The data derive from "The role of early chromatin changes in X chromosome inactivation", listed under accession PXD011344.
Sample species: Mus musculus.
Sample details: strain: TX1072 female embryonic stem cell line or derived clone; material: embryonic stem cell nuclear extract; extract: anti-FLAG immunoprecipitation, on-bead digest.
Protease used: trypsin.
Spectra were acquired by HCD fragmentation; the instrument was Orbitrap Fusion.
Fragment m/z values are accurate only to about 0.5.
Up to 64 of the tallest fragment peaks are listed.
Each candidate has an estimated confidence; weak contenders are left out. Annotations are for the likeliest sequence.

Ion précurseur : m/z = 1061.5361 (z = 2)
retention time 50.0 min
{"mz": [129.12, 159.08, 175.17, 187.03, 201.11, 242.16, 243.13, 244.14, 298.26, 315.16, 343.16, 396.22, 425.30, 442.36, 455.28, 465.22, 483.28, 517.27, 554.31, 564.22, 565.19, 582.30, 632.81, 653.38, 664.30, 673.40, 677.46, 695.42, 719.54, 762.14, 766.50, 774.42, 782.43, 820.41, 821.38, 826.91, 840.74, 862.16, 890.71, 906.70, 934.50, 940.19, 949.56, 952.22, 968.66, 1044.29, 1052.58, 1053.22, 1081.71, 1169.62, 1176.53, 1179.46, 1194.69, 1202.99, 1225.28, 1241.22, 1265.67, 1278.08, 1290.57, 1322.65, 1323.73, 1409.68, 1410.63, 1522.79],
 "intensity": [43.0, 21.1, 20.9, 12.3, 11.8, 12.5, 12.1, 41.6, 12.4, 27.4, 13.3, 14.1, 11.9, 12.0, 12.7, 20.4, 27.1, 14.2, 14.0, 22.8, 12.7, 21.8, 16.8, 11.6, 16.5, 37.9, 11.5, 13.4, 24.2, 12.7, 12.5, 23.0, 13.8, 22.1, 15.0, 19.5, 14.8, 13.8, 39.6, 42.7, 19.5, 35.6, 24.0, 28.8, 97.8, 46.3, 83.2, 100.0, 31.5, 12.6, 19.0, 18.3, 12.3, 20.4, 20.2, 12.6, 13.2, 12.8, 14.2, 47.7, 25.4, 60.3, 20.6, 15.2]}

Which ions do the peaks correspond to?
y(1)-H2O (129.12), a(2) (159.08), b(2) (187.03), b(3) (244.14), a(4) (315.16), b(4) (343.16), b(6)-H2O (483.28), y(5) (517.27), b(7)-H2O (582.30), y(6) (673.40), b(8)-H2O (695.42), y(14)++ (762.14), b(9)-H2O (782.43), y(16)++ (862.16), y(17)++ (890.71), y(18)++ (940.19), y(19)++ (968.66), precursor-H2O++ (1052.58), b(13)-H2O (1169.62), y(11) (1265.67), y(12) (1322.65), y(12) 13C (1323.73), y(13) (1409.68), y(13) 13C (1410.63), y(14) (1522.79)

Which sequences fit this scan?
{"SVGVGTVLSGNSEFDRPCAVK": 0.99}

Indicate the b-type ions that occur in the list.
b2, b3 and b4.

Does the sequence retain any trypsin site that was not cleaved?
No missed cleavages.